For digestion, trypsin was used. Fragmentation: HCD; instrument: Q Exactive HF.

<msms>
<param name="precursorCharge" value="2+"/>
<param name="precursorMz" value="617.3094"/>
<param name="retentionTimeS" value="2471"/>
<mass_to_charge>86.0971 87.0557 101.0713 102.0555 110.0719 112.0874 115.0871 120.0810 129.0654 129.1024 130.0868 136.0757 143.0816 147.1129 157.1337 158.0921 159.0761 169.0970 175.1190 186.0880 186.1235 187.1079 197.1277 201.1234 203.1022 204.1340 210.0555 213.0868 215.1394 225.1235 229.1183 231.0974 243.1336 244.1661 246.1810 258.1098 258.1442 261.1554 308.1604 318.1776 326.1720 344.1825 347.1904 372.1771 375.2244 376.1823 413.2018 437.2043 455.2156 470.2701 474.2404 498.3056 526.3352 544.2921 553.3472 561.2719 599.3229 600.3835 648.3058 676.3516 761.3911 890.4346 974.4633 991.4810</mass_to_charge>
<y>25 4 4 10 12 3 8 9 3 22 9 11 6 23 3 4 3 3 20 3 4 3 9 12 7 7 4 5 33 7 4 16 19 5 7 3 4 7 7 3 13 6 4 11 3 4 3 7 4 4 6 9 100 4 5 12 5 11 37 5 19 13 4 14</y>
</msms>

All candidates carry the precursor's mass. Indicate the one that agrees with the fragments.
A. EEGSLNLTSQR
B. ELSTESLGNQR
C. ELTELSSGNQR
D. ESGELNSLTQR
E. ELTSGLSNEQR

ELTELSSGNQR, option C. Compare the matched b and y ions: 1 for A, 4 for B, 9 for C, 1 for D and 5 for E.

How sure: 99%
Labelled peaks: 175.1190 y(1), 474.2404 y(4), 561.2719 y(5), 648.3058 y(6), 761.3911 y(7), 890.4346 y(8), 991.4810 y(9), 243.1336 b(2), 344.1825 b(3), 158.0921 y(1)-NH3, 437.2043 y(8)-NH3++, 974.4633 y(9)-NH3, 225.1235 b(2)-H2O, 326.1720 b(3)-H2O, 455.2156 b(4)-H2O, 102.0555 a(1), 215.1394 a(2), 86.0971 imm(L/I), 87.0557 imm(N), 101.0713 imm(Q), 112.0874 imm(R-NH3)